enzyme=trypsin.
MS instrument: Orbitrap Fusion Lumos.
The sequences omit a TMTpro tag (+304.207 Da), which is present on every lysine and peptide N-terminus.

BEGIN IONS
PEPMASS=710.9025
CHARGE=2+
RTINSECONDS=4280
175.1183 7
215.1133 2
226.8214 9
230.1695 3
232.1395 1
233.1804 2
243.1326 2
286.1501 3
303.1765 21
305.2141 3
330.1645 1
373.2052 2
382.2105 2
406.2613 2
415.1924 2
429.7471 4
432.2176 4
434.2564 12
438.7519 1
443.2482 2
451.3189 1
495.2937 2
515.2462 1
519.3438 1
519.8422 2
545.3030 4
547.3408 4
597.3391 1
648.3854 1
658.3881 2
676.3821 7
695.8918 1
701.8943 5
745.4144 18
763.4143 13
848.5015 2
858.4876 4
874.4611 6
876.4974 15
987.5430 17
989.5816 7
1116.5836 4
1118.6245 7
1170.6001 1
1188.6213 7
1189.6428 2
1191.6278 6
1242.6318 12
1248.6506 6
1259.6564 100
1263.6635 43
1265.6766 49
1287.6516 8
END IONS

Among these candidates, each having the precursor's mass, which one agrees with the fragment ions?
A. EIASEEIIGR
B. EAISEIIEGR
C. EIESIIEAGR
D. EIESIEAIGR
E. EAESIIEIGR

Answer C: EIESIIEAGR. A count of matched b and y ions gives 7 for A, 5 for B, 16 for C, 13 for D and 5 for E.

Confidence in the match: 99%
Assigned peaks: 303.1765 = y3, 745.4144 = y7, 987.5430 = y9, 876.4974 = b5, 763.4143 = b4, 434.2564 = b1, 1118.6245 = b7, 676.3821 = b3, 989.5816 = b6, 175.1183 = y1, 874.4611 = y8, 701.8943 = parent-H2O^2+, 547.3408 = b2, 858.4876 = b5-H2O, 432.2176 = y4, 545.3030 = y5, 286.1501 = y3-NH3, 305.2141 = whole tag, 658.3881 = y6, 848.5015 = a5, 406.2613 = a1, 215.1133 = y2-NH3, 443.2482 = internal IESI, 415.1924 = y4-NH3, 648.3854 = a3, 232.1395 = y2, 519.3438 = a2, 330.1645 = internal IES